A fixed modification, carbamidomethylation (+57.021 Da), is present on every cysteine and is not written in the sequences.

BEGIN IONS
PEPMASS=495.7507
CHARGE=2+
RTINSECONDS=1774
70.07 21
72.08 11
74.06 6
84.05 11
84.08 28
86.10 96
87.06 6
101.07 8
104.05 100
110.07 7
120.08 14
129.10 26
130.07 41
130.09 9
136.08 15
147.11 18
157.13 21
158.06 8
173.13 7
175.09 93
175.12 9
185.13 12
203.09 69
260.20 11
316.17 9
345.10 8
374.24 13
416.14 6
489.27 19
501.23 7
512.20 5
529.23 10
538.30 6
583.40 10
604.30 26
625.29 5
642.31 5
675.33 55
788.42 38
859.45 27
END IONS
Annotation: 147.11 y1 +K | 260.20 y2 +L | 374.24 y3 +N | 489.27 y4 +D | 604.30 y5 +D | 675.33 y6 +A | 788.42 y7 +L | 859.45 y8 +A | 203.09 b2 +MA | 316.17 b3 +L | 129.10 y1-H2O | 130.09 y1-NH3 | 175.09 a2 | 157.13 int AL-CO | 185.13 int AL | 345.10 int DDN | 416.14 int ADDN | 84.08 imm K-NH3 | 86.10 imm L/I | 87.06 imm N | 104.05 imm M
Sequences that fit:
1) MALADDNLK (prob. 0.99)
Precursor mass error: +1.7 ppm
Explained intensity: 77%
Bonds covered: 8 of 8
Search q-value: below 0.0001
Order not shown by the fragments: none

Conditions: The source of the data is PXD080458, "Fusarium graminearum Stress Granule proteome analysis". The specimen is from Fusarium graminearum. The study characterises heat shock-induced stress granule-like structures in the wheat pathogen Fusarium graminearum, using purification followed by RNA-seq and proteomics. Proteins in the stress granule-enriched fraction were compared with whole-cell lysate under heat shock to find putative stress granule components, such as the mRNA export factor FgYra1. The sample: extract: stress granule-enriched fraction. Proteolysis: trypsin. Mass spectrometer: Q Exactive.